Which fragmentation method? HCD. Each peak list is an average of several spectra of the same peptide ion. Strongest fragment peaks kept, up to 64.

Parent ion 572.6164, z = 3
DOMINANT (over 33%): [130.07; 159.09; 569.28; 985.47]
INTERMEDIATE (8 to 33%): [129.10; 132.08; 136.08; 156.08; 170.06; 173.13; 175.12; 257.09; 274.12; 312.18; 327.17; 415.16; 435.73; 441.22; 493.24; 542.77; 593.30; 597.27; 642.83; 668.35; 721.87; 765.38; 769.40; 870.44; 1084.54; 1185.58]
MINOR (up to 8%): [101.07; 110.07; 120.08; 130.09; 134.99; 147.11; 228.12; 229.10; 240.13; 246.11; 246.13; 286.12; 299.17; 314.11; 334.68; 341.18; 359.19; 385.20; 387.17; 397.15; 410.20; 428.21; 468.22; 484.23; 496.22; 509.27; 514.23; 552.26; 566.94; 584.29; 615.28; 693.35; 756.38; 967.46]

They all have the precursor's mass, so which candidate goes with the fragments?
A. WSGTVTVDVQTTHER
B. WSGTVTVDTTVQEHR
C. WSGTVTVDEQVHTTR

Answer: B
Matched b and y ions per candidate: 15 for A, 21 for B and 14 for C.

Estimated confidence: 99%
Annotation:
101.07 imm(Q)
110.07 imm(H)
159.09 imm(W)
175.12 y1
246.11 int SGT
246.13 a2
274.12 b2
312.18 y2
334.68 y5++
359.19 int GTVT
385.20 y6++
435.73 y7++
441.22 y3
484.23 y8-H2O++
493.24 y8++
542.77 y9++
552.26 y4-NH3
566.94 parent-NH3+++
569.28 y4
584.29 y10-H2O++
593.30 y10++
642.83 y11++
668.35 y5
693.35 y12++
721.87 y13++
756.38 y14-H2O++
765.38 y14++
769.40 y6
870.44 y7
967.46 y8-H2O
985.47 y8
1084.54 y9
1185.58 y10